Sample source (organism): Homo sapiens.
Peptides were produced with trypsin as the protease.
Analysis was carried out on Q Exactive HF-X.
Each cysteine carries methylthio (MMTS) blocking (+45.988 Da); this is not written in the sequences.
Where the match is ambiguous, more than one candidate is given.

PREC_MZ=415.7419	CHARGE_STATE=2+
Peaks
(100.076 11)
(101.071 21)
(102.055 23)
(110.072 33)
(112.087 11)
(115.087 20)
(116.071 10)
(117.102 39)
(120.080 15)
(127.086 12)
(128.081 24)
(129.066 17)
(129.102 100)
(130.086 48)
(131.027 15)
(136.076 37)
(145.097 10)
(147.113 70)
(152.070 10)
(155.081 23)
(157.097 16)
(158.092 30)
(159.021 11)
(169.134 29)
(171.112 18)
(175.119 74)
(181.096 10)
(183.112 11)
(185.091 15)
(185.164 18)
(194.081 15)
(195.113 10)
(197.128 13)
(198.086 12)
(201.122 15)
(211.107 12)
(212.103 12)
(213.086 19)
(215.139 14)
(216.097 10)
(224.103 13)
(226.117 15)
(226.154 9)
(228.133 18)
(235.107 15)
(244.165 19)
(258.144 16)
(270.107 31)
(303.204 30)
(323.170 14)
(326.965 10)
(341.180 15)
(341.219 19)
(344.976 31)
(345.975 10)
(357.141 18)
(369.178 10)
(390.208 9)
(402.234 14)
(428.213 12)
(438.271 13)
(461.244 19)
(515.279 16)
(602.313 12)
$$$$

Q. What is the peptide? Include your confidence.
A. TPPPPPPK (0.98)

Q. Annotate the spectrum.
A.
129.102 → y1-H2O
147.113 → y1
130.086 → y1-NH3
341.219 → y3
244.165 → y2
171.112 → a2
438.271 → y4
181.096 → b2-H2O
226.154 → y2-H2O

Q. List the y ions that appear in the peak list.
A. y1, y2, y3 and y4.

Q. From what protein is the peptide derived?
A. Dedicator of cytokinesis protein 1 (DOCK1, Q14185), residues 1844 to 1851.

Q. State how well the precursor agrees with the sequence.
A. A theoretical m/z of 415.7422 puts the error at -0.7 ppm.

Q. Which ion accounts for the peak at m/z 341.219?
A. The peak at m/z 341.219 comes from y3, that is, the last 3 residues (PPK), charge 1+.